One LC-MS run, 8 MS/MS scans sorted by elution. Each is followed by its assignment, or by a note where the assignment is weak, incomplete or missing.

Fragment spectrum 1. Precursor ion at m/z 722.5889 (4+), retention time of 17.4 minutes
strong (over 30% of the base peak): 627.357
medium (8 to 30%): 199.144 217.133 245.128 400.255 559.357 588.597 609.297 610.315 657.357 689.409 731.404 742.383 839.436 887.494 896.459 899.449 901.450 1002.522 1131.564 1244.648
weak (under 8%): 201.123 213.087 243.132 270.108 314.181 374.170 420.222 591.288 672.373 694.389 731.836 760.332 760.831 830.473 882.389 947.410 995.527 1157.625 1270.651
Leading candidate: PFESIDQGHVTHNWDEVGPDPNQLR
Assignment confidence: very likely, 90%
Other possibilities: -
Fragment matches: SI internal (201.123), PD internal (213.087), a2 (217.133), b2 (245.128), GPD internal (270.108), y5^2 (314.181), b3 (374.170), y7^2 (420.222), b15^3 (588.597), y5 (627.357), b13^2 (731.836), y6 (742.383), y7 (839.436), b15^2 (882.389), y8 (896.459), y9 (995.527)

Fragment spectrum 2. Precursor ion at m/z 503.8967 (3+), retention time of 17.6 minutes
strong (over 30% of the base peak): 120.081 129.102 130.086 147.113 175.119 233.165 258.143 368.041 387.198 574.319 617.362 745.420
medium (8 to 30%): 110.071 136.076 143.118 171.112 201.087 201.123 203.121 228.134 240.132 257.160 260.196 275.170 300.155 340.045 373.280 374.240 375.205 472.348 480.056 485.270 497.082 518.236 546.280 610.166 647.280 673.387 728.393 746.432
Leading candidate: ANEELAGVVAEVQK + an iron(III) ion in place of three protons (+52.911 Da) (site open)
Assignment confidence: very likely, 90%
Other possibilities: -
Fragment matches: y1-H2O (129.102), y1-NH3 (130.086), y1 (147.113), AGV internal (228.134), y2-H2O (257.160), y2-NH3 (258.143), y2 (275.170), VAE internal (300.155), a3 (340.045), b3 (368.041), y3 (374.240), b4-NH3 (480.056), y4-H2O (485.270), b4 (497.082), y5 (574.319), b5 (610.166), y6 (673.387)

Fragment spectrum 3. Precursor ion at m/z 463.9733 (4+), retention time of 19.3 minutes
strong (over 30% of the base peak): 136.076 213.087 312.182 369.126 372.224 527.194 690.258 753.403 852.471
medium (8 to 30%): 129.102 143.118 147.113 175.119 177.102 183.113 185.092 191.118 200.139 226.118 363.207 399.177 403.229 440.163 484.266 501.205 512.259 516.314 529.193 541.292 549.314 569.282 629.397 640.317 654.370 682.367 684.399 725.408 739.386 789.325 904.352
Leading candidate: GFGHIGIAVPDVYSAC(cys)K
Assignment confidence: very likely, 90%
Other possibilities: -
Fragment matches: y1-H2O (129.102), immonium Y (136.076), y1 (147.113), a2 (177.102), PD-CO internal (185.092), PD internal (213.087), y2 (369.126), b4 (399.177), y3 (440.163), a5 (484.266), y8^2 (501.205), b5 (512.259), y4 (527.194), b6 (569.282), a7 (654.370), b7 (682.367), y5 (690.258), a8 (725.408), b8 (753.403), y6 (789.325), b9 (852.471), y7 (904.352)

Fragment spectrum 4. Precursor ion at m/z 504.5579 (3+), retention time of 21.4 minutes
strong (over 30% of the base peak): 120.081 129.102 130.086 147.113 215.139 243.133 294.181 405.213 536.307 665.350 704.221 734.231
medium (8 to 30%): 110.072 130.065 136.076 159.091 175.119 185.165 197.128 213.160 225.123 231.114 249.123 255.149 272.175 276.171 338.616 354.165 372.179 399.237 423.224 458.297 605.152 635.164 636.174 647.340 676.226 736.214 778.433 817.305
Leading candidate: APNSPDVLEIEFK + an iron(III) ion in place of three protons (+52.911 Da) (site open)
Assignment confidence: very likely, 90%
Other possibilities: -
Fragment matches: immonium F (120.081), y1-H2O (129.102), y1-NH3 (130.086), y1 (147.113), VL-CO internal (185.165), VL internal (213.160), LE-CO internal (215.139), LE-H2O internal (225.123), LE internal (243.133), y2-H2O (276.171), y2 (294.181), EIE-H2O internal (354.165), EIE internal (372.179), y3-H2O (405.213), y3 (423.224), y4 (536.307), b6 (635.164), y5-H2O (647.340), y5 (665.350), b7 (734.231), y6 (778.433)

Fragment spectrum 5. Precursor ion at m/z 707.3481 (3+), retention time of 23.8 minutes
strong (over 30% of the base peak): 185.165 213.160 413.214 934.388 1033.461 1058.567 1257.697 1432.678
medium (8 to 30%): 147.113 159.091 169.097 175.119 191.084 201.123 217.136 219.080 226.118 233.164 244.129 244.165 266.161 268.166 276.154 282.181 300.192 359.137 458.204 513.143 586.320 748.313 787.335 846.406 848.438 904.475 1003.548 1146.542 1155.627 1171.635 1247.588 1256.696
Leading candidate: VLSMTGVGQTLVWC(cys)LHKE
Assignment confidence: very likely, 90%
Other possibilities: -
Fragment matches: immonium W (159.091), a2 (185.165), SM-CO internal (191.084), LS internal (201.123), b2 (213.160), SM internal (219.080), HK internal (266.161), y2 (276.154), b3-H2O (282.181), b3 (300.192), y3 (413.214), y5 (748.313), y6 (934.388), y7 (1033.461), y8 (1146.542), y9 (1247.588), y11 (1432.678)

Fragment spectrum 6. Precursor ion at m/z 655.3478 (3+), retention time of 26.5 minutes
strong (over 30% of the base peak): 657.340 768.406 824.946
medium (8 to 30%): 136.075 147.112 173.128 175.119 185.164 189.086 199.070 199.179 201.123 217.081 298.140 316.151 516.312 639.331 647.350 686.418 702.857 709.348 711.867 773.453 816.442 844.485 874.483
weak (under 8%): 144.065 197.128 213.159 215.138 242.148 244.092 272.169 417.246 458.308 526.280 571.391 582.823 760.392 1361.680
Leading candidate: unidentified

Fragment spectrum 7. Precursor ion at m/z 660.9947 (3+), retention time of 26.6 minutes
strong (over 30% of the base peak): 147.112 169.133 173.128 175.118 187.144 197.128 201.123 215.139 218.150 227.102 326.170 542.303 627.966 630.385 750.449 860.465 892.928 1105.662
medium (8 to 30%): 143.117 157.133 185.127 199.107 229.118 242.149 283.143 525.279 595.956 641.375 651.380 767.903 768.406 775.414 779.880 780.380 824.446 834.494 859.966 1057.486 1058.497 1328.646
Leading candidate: VPPEVMTAVDQALQEFGK + a sodium ion in place of a proton (+21.982 Da) (site open)
Assignment confidence: toss-up, 40%
Other possibilities: -
Fragment matches: y1 (147.112), a2 (169.133), b2 (197.128), y14^2 (779.880), y14^2 iso1 (780.380), y16^2 (892.928), y9 (1057.486), y9 iso1 (1058.497), y12 (1328.646)

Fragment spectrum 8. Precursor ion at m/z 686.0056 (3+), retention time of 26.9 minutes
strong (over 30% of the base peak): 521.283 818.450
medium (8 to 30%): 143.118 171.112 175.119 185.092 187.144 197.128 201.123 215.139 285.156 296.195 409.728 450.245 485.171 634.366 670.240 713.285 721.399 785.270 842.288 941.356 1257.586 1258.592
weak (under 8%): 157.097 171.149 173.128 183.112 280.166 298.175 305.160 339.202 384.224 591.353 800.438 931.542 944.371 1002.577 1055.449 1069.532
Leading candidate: VAAFDLDGVLALPSIAGAFR plus an iron(III) ion in place of three protons (+52.911 Da), site not determined
Assignment confidence: very likely, 90%
Other possibilities: -
Fragment matches: a2 (143.118), GV internal (157.097), b2 (171.112), SI-CO internal (173.128), y1 (175.119), SI-H2O internal (183.112), PS internal (185.092), SI internal (201.123), LPS-H2O internal (280.166), LPS internal (298.175), y2-NH3 (305.160), y8^2 (409.728), y4 (450.245), y5 (521.283), y6 (634.366), b6 (670.240), y7 (721.399), b7 (785.270), y8-H2O (800.438), y8 (818.450), b8 (842.288), y9 (931.542), b9 (941.356), y10 (1002.577)

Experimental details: The sample is from Mus musculus. Method study using machine learning to classify true peptide chromatographic peaks versus noise in LC-MS/MS data. Tryptic digests of a single mouse liver were analysed unlabelled for algorithm training and evaluation, and as a 1:1 mixture of light and heavy dimethyl-labelled peptides for a quantitative test. Sample conditions: strain: C57BL/6; material: liver; health: healthy adult male; extract: tryptic and Lys-C peptides. The protease used was trypsin. Measured on Q Exactive.